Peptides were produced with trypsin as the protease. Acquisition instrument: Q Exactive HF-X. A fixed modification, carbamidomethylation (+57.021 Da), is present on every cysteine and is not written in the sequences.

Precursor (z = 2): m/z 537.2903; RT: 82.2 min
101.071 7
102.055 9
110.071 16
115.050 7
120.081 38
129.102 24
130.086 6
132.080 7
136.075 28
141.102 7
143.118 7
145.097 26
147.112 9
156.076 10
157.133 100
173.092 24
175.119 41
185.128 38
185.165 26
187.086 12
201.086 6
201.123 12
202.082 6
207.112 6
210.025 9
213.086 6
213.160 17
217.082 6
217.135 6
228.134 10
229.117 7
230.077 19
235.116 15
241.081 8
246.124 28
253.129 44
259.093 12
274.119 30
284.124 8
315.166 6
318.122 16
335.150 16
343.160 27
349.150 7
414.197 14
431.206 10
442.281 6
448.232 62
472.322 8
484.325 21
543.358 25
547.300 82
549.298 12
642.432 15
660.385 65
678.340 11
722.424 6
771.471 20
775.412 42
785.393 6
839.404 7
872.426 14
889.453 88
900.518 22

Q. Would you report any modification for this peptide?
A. No reportable modification.

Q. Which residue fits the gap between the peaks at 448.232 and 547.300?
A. The gap is 99.068, which matches valine (V), residue mass 99.068.

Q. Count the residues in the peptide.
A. Number of residues: 9.

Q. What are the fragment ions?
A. y_1 175.119, y_2 335.150, y_3 448.232, y_4 547.300, y_5 660.385, y_6 775.412, y_7 889.453, b_2 185.128, b_4 414.197, y_2-NH3 318.122, y_3-NH3 431.206, y_7-NH3 872.426, a_2 157.133, internal LV-CO 185.165, internal DL-CO 201.123, internal ND-CO 202.082, internal LV 213.160, internal LN 228.134, internal DL 229.117, internal ND 230.077, internal IC 274.119, internal LND 343.160

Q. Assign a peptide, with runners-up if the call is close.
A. ALNDLVICR
P(correct): 99%

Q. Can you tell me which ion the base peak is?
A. The signal at m/z 157.133 corresponds to a_2, namely the first 2 residues (AL), charge 1+, minus CO.

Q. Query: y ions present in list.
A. y1, y2, y3, y4, y5, y6 and y7.

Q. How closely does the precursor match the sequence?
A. Referenced to the computed m/z of 537.2922, the error is -3.6 ppm.

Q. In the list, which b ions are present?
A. b2 and b4.